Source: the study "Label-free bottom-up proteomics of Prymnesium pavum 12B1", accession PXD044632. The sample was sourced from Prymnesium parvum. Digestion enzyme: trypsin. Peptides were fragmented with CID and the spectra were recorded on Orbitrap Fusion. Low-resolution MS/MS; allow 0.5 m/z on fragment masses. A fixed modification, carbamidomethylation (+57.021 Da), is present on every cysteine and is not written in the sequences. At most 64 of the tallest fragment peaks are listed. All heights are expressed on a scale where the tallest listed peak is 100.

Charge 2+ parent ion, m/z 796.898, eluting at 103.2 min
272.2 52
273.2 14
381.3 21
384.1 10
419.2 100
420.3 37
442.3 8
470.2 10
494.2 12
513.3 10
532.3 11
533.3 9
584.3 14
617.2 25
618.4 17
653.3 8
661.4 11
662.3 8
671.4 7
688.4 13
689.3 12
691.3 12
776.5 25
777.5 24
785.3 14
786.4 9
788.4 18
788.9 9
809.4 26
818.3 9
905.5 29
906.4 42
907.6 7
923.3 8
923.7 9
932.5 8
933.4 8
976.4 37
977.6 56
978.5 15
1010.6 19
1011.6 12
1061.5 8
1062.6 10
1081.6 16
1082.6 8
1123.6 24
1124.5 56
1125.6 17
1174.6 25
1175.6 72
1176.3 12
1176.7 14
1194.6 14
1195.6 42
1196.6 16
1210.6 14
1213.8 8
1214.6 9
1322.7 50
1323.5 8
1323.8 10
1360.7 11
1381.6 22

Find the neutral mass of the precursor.
1591.781 Da, i.e. (m/z − 1.00728) × 2.

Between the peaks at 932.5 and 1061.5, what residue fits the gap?
The peaks are 129.0 apart, matching glutamate (E) with residue mass 129.0.

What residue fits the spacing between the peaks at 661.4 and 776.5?
gap=115.1; residue=aspartate (D); residue mass=115.0

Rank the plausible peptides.
VLGEAFAEDEIFPR
Confidence: 99%
Close rivals: nothing close

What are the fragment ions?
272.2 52 y2
273.2 14 ?
381.3 21 b4-H2O
384.1 10 ?
419.2 100 y3
420.3 37 y3 13C
442.3 8 a5
470.2 10 b5
494.2 12 ?
513.3 10 ?
532.3 11 y4
533.3 9 ?
584.3 14 ?
617.2 25 b6
618.4 17 ?
653.3 8 ?
661.4 11 y5
662.3 8 ?
671.4 7 b7-NH3
688.4 13 b7
689.3 12 ?
691.3 12 ?
776.5 25 y6
777.5 24 ?
785.3 14 ?
786.4 9 ?
788.4 18 ?
788.9 9 ?
809.4 26 ?
818.3 9 ?
905.5 29 y7
906.4 42 ?
907.6 7 ?
923.3 8 ?
923.7 9 ?
932.5 8 b9
933.4 8 ?
976.4 37 y8
977.6 56 ?
978.5 15 ?
1010.6 19 ?
1011.6 12 ?
1061.5 8 b10
1062.6 10 ?
1081.6 16 ?
1082.6 8 ?
1123.6 24 y9
1124.5 56 ?
1125.6 17 ?
1174.6 25 b11
1175.6 72 ?
1176.3 12 ?
1176.7 14 ?
1194.6 14 y10
1195.6 42 ?
1196.6 16 ?
1210.6 14 ?
1213.8 8 ?
1214.6 9 ?
1322.7 50 ?
1323.5 8 ?
1323.8 10 ?
1360.7 11 ?
1381.6 22 ?

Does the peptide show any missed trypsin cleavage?
Zero missed sites.

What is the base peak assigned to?
The signal at m/z 419.2 is annotated y3: the last 3 residues (FPR), charge 1+.